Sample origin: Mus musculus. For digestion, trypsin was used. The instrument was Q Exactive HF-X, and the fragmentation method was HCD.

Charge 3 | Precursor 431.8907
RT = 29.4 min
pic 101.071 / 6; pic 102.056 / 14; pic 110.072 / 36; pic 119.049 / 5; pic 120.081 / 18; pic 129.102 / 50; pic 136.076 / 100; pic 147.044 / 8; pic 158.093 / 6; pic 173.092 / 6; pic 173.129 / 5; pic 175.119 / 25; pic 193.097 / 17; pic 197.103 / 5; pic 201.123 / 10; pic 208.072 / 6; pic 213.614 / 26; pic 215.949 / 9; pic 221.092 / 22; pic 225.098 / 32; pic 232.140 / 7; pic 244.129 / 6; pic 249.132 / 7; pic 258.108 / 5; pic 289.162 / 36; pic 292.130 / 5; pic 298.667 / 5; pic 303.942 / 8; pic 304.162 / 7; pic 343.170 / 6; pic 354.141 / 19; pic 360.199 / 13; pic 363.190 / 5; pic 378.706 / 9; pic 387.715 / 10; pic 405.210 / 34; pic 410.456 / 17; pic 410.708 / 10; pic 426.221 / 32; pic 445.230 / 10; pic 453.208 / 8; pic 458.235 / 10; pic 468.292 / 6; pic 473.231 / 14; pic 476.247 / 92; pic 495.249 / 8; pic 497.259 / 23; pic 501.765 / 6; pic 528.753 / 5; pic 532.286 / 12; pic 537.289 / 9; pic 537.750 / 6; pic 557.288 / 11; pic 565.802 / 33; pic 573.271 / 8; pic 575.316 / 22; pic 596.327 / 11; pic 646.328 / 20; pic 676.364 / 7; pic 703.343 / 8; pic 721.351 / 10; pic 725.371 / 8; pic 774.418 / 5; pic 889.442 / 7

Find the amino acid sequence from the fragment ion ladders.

The precursor ion at m/z 431.8907 carries charge 3+, so its neutral mass is 1292.650 Da.

y ions: C-terminus first, starting mass water plus a proton (19.018):
y1 175.119: +156.101 = R
y2 232.140: +57.021 = G
y3 360.199: +128.059 = Q
y5 532.286: +172.087 = a mass that would fit A + T
y6 646.328: +114.042 = N
y7 774.418: +128.090 = K
y8 889.442: +115.024 = D
From the last y ion up to MH+: 404.22 = an unresolved gap

Take a proton (1.007) as the start and read the b series from the N-terminus:
b2 221.092: +220.085 = a mass that would fit G + Y
b3 292.130: +71.038 = A
b4 405.210: +113.080 = L/I

So far the sequence reads [220.085 Da]ALDKN[172.087 Da]QGR, with masses in place of the unread parts. Read L as L or I.

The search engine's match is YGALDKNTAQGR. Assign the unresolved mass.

YG accounts for the 220.085 gap (calc. 220.085).
TA accounts for the 172.087 gap (calc. 172.085).
Its calculated mass is 1292.647 Da, and the precursor gives 1292.650.

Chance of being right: 0.99
Annotation: 101.071 [Q immonium], 136.076 [Y immonium], 158.093 [y1-NH3], 175.119 [y1], 193.097 [a2], 221.092 [b2], 232.140 [y2], 292.130 [b3], 343.170 [y3-NH3], 360.199 [y3], 378.706 [y7-H2O++], 387.715 [y7++], 405.210 [b4], 426.221 [prec-NH3+++], 445.230 [y8++], 501.765 [y9++], 532.286 [y5], 537.289 [y10++], 557.288 [y11-NH3++], 565.802 [y11++], 646.328 [y6], 774.418 [y7], 889.442 [y8]
Apparently also in the isolation window: SHEVKAEGYEVAHGGR (4+), giving 225.098 [b2], 289.162 [y3], 354.141 [b3], 453.208 [b4], 497.259 [y5], 596.327 [y6], 725.371 [y7]